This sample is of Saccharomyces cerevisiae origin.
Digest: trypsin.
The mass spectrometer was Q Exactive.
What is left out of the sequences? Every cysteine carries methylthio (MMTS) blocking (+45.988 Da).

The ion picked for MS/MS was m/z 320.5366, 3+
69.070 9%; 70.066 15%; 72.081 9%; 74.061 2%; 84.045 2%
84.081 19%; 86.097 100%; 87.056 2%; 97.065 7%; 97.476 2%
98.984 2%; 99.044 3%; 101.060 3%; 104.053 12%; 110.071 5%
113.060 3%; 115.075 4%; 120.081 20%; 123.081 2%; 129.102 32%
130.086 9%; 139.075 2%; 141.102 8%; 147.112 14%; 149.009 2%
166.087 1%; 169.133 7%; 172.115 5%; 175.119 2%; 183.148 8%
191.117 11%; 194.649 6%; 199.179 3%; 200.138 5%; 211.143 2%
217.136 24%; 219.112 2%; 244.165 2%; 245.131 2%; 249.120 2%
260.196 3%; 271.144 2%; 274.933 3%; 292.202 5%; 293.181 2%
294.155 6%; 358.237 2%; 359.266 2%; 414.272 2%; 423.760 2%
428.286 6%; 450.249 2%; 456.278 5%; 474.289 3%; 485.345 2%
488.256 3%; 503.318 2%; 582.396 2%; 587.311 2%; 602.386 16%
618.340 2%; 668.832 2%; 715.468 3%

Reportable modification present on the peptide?
None.

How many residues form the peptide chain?
Length: 8 residues.

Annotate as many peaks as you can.
imm. V at 72.081 | y1++ at 74.061 | imm. K-NH3 at 84.081 | imm. L/I at 86.097 | imm. M at 104.053 | y1-H2O at 129.102 | y1-NH3 at 130.086 | y1 at 147.112 | a2 at 217.136 | b2 at 245.131 | y2 at 260.196 | y5-NH3++ at 293.181 | y6++ at 358.237 | y3 at 359.266 | y7++ at 423.760 | y4-H2O at 456.278 | y4 at 474.289 | internal MIKD at 488.256 | y5 at 602.386 | y6 at 715.468

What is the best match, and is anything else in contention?
IMIKDVIK, probability 99%

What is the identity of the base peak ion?
You are looking at imm. L/I at m/z 86.097, which corresponds to the immonium ion of leucine or isoleucine.

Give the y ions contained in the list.
y1, y2, y3, y4, y5, y6 and y7.